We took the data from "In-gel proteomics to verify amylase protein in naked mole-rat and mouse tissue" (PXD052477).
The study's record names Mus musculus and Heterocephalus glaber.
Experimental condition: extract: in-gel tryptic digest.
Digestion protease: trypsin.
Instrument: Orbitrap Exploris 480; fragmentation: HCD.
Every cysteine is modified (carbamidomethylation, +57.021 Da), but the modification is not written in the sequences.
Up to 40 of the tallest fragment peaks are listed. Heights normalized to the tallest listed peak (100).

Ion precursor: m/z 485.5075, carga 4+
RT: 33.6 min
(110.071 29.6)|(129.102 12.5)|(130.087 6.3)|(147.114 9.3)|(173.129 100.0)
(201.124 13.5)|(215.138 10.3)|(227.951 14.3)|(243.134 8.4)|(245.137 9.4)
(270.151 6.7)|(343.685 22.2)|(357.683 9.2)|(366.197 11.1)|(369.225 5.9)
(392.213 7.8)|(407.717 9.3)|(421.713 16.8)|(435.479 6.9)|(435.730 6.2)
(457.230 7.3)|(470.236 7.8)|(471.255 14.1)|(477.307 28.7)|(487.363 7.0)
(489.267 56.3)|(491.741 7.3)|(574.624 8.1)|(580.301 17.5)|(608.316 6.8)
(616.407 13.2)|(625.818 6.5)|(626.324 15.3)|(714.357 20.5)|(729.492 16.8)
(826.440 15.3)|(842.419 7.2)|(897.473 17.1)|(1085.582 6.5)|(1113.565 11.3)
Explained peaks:
y1 147.114
y4 392.213
y5 489.267
y5++ 245.137
y6 626.324
y8 826.440
y9 897.473
y16+++ 580.301
y16++++ 435.479
b2 201.124
b10 1113.565
y1-H2O 129.102
y1-NH3 130.087
y5-H2O 471.255
y6-H2O 608.316
a2 173.129
internal-PDRT 470.236
internal-PDRTPF 714.357
imm H 110.071
y16++++ 13C 435.730
Match: SLPDRTPFQASLHPGTSK [highly likely]
Mods: none
Chemical formula: C85H135N25O27
Share of listed intensity explained: 63%
Measured neutral mass: 1938.001 Da
Stretches of unproven order: S1-L2, P3-Q9, S11-L12, G15-S17